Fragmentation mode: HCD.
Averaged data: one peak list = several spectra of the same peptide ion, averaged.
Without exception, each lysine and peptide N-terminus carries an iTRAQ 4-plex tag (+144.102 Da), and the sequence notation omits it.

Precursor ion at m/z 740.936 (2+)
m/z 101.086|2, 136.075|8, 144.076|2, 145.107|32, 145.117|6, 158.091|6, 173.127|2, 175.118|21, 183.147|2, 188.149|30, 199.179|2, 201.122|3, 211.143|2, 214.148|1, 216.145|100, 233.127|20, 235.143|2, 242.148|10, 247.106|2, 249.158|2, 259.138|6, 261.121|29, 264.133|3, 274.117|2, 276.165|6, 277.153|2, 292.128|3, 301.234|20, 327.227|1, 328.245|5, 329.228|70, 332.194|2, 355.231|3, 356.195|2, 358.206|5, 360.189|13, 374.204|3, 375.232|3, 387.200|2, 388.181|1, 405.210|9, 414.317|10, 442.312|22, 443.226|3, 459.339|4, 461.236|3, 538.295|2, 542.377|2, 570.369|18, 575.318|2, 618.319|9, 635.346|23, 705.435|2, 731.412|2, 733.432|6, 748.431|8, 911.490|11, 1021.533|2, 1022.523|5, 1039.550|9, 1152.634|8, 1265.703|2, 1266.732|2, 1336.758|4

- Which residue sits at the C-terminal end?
  That is arginine (R).

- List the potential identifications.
  1. AIIQYLPYVTR (confidence 99%)

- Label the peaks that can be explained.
  216.145 [b(1)] | 329.228 [b(2)] | 145.107 [intact tag] | 188.149 [a(1)] | 261.121 [PY internal] | 635.346 [y(5)] | 442.312 [b(3)] | 175.118 [y(1)] | 233.127 [PY-CO internal] | 301.234 [a(2)] | 570.369 [b(4)] | 360.189 [PYV internal] | 911.490 [y(7)] | 414.317 [a(3)] | 242.148 [IQ internal] | 1039.550 [y(8)] | 618.319 [y(5)-NH3] | 405.210 [IQY internal] | 136.075 [imm. Y] | 748.431 [y(6)] | 1152.634 [y(9)] | 259.138 [y(2)-NH3] | 158.091 [y(1)-NH3] | 733.432 [b(5)] | 276.165 [y(2)] | 358.206 [y(3)-NH3] | 1022.523 [y(8)-NH3] | 374.204 [YLP internal] | 292.128 [QY internal] | 201.122 [VT internal] | 264.133 [QY-CO internal] | 375.232 [y(3)] | 461.236 [PYVT internal] | 355.231 [IIQ internal] | 1021.533 [y(8)-H2O] | 542.377 [a(4)] | 211.143 [LP internal] | 538.295 [y(4)] | 277.153 [YL internal] | 705.435 [a(5)] | 249.158 [YL-CO internal] | 173.127 [VT-CO internal] | 183.147 [LP-CO internal]

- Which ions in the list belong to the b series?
  b1, b2, b3, b4 and b5.

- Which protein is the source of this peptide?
  NAD(P)H-quinone oxidoreductase subunit H, chloroplastic (ndhH, P56753), residues 59 to 69.

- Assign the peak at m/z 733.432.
  m/z 733.432 is assigned as b(5), that is, the first 5 residues (AIIQY), charge 1+.

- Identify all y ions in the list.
  y1, y2, y3, y4, y5, y6, y7, y8 and y9.